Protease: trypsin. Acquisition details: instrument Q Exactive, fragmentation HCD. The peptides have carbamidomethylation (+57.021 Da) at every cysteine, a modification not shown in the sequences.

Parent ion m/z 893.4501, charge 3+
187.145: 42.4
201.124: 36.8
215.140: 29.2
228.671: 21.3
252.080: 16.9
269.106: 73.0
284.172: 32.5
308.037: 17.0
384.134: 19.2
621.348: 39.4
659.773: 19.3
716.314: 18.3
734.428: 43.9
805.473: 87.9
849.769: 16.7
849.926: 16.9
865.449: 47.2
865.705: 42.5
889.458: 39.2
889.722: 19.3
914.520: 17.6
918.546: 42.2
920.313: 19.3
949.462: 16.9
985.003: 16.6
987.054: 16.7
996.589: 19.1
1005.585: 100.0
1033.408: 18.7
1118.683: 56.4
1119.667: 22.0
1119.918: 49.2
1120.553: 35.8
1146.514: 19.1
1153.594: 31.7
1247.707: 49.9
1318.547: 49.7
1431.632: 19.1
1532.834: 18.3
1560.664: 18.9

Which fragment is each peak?
y2 +HK = 284.172 | y5 +THV = 621.348 | y6 +I = 734.428 | y7 +A = 805.473 | y8 +I = 918.546 | y9 +S = 1005.585 | y10 +L = 1118.683 | y11 +E = 1247.707 | y14 +DGL = 1532.834 | y23+++ = 849.769 | b2 +MH = 269.106 | b3 +D = 384.134 | b8 = 920.313 | b9 +L = 1033.408 | b12 +LDG = 1318.547 | b12++ = 659.773 | b13 +L = 1431.632 | b13++ = 716.314 | b14 +E = 1560.664 | y17-H2O++ = 914.520 | internal-IT-CO = 187.145 | internal-SL = 201.124 | internal-IT = 215.140

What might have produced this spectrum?
MHDYDGNSLLDGLELSIAITHVHK (confidence 99%)